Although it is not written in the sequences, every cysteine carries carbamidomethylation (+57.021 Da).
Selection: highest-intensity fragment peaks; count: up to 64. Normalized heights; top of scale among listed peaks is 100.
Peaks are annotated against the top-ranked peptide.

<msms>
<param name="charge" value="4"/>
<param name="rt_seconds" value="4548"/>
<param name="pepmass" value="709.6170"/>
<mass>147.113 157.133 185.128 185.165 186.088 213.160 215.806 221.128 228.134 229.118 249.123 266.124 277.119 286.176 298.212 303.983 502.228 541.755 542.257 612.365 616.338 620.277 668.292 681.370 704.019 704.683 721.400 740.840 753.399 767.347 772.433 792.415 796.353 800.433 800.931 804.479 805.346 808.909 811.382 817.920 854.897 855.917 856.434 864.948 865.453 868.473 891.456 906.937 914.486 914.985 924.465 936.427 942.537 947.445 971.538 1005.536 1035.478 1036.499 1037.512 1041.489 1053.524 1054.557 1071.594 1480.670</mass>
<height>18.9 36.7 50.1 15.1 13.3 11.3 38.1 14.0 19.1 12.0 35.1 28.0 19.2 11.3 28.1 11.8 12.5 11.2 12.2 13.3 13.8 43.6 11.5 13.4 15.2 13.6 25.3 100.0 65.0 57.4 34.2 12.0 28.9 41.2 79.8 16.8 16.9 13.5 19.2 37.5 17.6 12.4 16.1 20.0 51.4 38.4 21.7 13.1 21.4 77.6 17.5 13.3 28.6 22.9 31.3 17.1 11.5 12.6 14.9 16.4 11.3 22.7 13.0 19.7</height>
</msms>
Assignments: 147.113 (y1), 868.473 (y7), 1005.536 (y8), 681.370 (y12^2), 753.399 (y14^2), 817.920 (y15^2), 891.456 (y16^2), 185.128 (b2), 286.176 (b3), 612.365 (b6), 1054.557 (b10), 277.119 (y2-NH3), 721.400 (y14-CH4SO^2), 808.909 (y15-H2O^2), 157.133 (a2)
Potential peptides: {"LATLNVQGQEFESGGSVIHPLNLHM[Oxidation]K": 0.90}
Modified residues: oxidation on M25
Chemical formula: C124H199N35O39S
Explained intensity: 25%
Bond coverage: 10 of 25
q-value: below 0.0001
Taxon: Bos taurus
Observed mass: 2834.439 Da
Stretches of unproven order: L1-A2, L4-V6, Q7-E10, S13-G14, G15-I18, P20-M25

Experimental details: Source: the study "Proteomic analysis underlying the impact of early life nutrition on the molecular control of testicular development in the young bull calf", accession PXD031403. The sample was taken from Bos taurus. Sample conditions: material: testes parenchyma. Digest: trypsin. MS/MS on Q Exactive, fragmentation by HCD.